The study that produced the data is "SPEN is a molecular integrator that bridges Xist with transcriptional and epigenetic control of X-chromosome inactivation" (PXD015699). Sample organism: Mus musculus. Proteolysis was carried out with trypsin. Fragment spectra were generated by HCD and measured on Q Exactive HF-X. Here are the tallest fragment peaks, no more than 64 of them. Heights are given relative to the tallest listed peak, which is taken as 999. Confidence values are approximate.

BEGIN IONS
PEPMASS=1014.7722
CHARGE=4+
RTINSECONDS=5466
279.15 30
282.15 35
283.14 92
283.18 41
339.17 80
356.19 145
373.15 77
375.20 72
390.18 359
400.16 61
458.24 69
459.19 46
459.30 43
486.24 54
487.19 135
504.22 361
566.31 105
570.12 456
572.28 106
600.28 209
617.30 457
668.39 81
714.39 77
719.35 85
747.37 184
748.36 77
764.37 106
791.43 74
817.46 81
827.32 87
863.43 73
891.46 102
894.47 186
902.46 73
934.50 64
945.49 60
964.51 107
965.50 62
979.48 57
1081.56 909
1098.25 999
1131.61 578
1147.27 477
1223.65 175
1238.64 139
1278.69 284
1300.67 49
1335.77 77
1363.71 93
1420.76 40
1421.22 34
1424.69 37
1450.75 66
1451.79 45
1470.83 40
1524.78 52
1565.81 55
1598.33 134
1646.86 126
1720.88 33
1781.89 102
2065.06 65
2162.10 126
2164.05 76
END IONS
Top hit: NFQNIFPPSATLHLSNIPPSVSEDDLKSLFSSNGGVVK
P(correct): 90%
Molecular formula: C182H283N47O58; Monoisotopic mass: 4055.0640 Da; Intensity explained: 60%; Backbone bonds with an ion: 14 of 37; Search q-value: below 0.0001; Protein: Polypyrimidine tract-binding protein 1 (Ptbp1, P17225); Position in protein: 469-506; Protein's organism: Mus musculus; Neutral mass: 4055.060 Da; Order not fixed by the main ion series: N1-Q3, P8-L12, H13-L14, S15-N16, P19-E23, L26-L29, F30-N33, G34-K38
Assigned peaks:
ion	m/z
y5	459.30
y9	894.47
y13	1335.77
y13^2+	668.39
y15	1565.81
y20	2065.06
y21	2162.10
y21^2+	1081.56
y24^2+	1238.64
y26^2+	1363.71
y31^2+	1598.33
y32^2+	1646.86
y32^3+	1098.25
y33^3+	1147.27
b3	390.18
b4	504.22
b5	617.30
b6	764.37
b16	1781.89
b16^2+	891.46
b3-NH3	373.15
b4-NH3	487.19
b5-NH3	600.28
int(PPS)	282.15
int(QNI)	356.19
int(NIF)	375.20